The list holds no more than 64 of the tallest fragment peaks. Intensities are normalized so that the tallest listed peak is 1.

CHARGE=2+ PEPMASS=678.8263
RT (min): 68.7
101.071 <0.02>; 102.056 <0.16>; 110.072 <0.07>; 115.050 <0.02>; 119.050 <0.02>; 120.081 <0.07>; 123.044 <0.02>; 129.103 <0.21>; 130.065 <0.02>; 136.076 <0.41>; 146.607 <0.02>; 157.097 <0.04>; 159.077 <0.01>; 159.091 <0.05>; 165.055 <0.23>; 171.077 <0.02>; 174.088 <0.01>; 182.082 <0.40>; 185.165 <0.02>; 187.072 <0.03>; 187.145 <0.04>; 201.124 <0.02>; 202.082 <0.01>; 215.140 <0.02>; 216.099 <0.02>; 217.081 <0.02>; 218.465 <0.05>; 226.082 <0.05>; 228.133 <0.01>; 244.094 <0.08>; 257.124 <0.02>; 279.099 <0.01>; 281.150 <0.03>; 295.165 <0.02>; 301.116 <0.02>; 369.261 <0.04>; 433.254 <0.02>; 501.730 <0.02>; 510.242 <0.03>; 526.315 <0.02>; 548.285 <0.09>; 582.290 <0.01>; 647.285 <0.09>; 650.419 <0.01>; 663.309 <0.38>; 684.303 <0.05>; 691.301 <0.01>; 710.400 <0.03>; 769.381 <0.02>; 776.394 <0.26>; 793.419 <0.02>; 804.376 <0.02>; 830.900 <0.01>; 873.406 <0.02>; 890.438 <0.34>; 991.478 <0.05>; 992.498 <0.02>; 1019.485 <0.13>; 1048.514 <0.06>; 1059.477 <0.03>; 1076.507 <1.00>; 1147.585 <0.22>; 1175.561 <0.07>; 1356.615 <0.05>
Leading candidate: RYLDDLNEGVY [very high, 99%]
Mods: none
Formula: C60H89N15O21
Error: +1.7 ppm
Share of listed intensity explained: 74%
From protein: WASH complex subunit 5 (WASHC5, Q12768)
Protein's organism: Homo sapiens
Residues whose order the peaks leave open: R1-L3
Explained peaks: y1 = 182.082 | y2 = 281.150 | b3 = 433.254 | b4 = 548.285 | b5 = 663.309 | b6 = 776.394 | b7 = 890.438 | b8 = 1019.485 | b8²⁺ = 510.242 | b9 = 1076.507 | b10 = 1175.561 | b7-NH3 = 873.406 | b8-NH3²⁺ = 501.730 | b9-NH3 = 1059.477 | a8 = 991.478 | a9 = 1048.514 | int. GV-CO = 129.103 | int. GV = 157.097 | int. EG-CO = 159.077 | int. EG = 187.072 | int. NE-CO = 216.099 | int. NE-H2O = 226.082 | int. LN = 228.133 | int. NE = 244.094 | int. NEG = 301.116 | immonium E = 102.056 | immonium Y = 136.076

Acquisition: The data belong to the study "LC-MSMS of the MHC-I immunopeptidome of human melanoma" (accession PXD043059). The sample under study is from Homo sapiens. Experimental condition: extract: MHC class I immunoprecipitated peptides. Note that the peptides were measured with no protease digestion. For these measurements the instrument was orbitrap.